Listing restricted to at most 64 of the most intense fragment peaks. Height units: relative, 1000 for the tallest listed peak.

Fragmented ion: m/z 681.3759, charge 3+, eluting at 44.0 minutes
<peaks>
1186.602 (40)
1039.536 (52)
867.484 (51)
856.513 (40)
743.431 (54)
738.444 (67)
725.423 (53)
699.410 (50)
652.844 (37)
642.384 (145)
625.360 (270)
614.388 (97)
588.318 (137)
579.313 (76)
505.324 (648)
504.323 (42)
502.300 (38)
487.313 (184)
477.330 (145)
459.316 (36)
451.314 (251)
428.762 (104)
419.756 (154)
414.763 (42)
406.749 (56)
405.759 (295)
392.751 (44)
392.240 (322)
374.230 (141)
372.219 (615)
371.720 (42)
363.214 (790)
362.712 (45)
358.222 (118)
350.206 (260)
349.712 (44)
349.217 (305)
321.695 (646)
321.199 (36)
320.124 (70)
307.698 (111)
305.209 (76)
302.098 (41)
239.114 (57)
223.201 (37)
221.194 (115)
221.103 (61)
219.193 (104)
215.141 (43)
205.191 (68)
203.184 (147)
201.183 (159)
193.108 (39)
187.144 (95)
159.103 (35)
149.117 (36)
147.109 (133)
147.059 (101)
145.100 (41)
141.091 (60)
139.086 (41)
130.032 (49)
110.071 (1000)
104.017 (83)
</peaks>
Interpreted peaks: 451.31 y1, 625.36 y2, 738.44 y3, 867.48 y4, 1039.54 y6, 1186.60 y7, 392.24 b1, 505.32 b2, 642.38 b3, 321.70 b3++, 743.43 b4, 372.22 b4++, 856.51 b5, 428.76 b5++, 588.32 b8++, 652.84 b9++, 487.31 b2-H2O, 725.42 b4-H2O, 363.21 b4-H2O++, 419.76 b5-H2O++, 579.31 b8-H2O++, 477.33 a2, 614.39 a3, 221.10 HT-H2O internal, 239.11 HT internal, 302.10 GDE internal, 320.12 FGD internal, 110.07 imm(H), 305.21 cleaved tag
ID: [iTRAQ8plex]-SLHTLFGDELC[Propionamide]K[iTRAQ8plex]
Confidence: 90%
Mods: an iTRAQ 8-plex tag on the N-terminus, propionamide on C11 and an iTRAQ 8-plex tag on K12; Monoisotopic mass: 2041.1128 Da; Error: -3.4 ppm; Bonds covered: 10 of 11; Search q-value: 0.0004; Observed mass: 2041.106 Da; Residues whose order the peaks leave open: G7-D8

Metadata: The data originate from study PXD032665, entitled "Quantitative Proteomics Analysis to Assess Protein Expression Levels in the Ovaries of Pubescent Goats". Species sampled: Capra hircus. Sample conditions: strain: Anhui white goat; material: ovary; itraq mix: prepubertal and pubertal ovaries. Digestion enzyme: trypsin. Tandem mass spectra were obtained on Q Exactive HF.